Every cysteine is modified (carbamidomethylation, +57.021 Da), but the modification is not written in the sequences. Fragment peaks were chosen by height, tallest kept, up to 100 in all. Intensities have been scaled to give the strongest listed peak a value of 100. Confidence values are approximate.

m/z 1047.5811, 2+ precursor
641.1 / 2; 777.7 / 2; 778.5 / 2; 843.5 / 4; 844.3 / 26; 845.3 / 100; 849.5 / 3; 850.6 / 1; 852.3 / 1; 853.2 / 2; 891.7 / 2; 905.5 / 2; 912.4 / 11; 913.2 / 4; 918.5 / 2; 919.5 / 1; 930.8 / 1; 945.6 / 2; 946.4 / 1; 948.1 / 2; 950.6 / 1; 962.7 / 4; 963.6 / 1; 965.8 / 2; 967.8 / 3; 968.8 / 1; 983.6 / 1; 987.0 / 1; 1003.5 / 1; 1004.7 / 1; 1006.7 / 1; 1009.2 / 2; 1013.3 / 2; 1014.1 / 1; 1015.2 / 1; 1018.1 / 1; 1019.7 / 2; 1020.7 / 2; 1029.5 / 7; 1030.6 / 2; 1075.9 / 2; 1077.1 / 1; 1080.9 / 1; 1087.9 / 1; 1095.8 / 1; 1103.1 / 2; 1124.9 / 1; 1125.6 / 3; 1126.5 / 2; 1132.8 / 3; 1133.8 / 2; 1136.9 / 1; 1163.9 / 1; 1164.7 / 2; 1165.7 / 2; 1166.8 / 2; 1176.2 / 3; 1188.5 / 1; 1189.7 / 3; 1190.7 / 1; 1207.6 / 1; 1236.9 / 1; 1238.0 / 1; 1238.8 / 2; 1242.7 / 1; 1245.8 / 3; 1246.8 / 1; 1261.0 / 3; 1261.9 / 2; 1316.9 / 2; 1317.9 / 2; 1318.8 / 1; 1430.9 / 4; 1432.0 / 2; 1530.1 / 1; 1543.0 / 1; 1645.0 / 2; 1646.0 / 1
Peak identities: y9 (849.5) | y10 (962.7) | y11 (1075.9) | y12 (1189.7) | y13 (1317.9) | y14 (1430.9) | y17 2+ (891.7) | b9 (1019.7) | b10 (1132.8) | b11 (1245.8) | y10-NH3 (945.6) | y9 isotope (850.6) | y10 isotope (963.6) | b9 isotope (1020.7) | b10 isotope (1133.8) | y12 isotope (1190.7) | b11 isotope (1246.8) | y13 isotope (1318.8) | y14 isotope (1432.0)
Proposed peptides:
  KALHDVLQNIIATTSAEAAK [90%]
Chemical formula: C91H156N26O30; Error: -0.2 ppm; Bond coverage: 7 of 19; Protein match: Clathrin adaptor alpha/beta/gamma-adaptin appendage Ig-like subdomain domain-containing protein (CHLRE_12g488850v5, A0A2K3D282); Position in protein: 280-299; Taxon: Chlamydomonas reinhardtii; Precursor neutral mass: 2093.148 Da

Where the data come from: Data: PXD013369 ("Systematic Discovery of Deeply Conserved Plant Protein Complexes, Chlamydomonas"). In terms of species, the sample is from Chlamydomonas reinhardtii. Experimental condition: run type: fraction series; strain: UTEX 2337 (cell wall-less); material: whole cells; extract: nuclear extract (CelLytic PN kit); method: size exclusion fractionation (BioSep-SEC-s4000), Orbitrap Fusion; fraction: 27. The peptides result from digestion with trypsin. The fragment scans are low resolution (about ±0.5 m/z).